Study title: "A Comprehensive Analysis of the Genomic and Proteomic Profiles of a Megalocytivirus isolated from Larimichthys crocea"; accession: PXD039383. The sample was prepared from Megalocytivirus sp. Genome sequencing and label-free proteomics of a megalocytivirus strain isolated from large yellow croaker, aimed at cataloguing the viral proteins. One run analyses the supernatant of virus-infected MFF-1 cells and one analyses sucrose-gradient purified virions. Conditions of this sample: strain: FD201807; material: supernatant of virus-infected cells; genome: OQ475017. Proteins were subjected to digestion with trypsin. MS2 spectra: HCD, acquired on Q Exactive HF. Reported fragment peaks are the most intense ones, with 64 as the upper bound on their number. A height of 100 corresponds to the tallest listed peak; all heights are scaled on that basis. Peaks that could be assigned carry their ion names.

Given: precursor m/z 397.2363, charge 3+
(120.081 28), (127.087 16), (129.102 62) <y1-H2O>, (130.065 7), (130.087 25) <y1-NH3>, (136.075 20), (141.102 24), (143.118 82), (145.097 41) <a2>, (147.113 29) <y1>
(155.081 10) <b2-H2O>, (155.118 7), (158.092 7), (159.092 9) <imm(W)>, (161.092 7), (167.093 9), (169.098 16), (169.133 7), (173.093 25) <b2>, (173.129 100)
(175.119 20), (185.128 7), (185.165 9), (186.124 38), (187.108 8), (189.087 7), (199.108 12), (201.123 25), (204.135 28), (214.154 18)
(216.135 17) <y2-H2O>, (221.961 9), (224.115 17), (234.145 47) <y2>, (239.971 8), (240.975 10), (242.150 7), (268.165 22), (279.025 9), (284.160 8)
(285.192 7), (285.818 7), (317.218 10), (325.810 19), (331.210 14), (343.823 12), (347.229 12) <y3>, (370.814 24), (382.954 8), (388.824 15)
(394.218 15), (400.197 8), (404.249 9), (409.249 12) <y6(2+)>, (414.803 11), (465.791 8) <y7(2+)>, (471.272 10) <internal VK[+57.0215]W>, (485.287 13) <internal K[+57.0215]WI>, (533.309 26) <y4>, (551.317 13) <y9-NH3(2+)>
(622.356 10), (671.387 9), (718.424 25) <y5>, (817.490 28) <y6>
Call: ATSIVK[+57.0215]WISK
Match probability: 75%
Close rivals: another sequence or form [25%]
Measured neutral mass: 1188.687 Da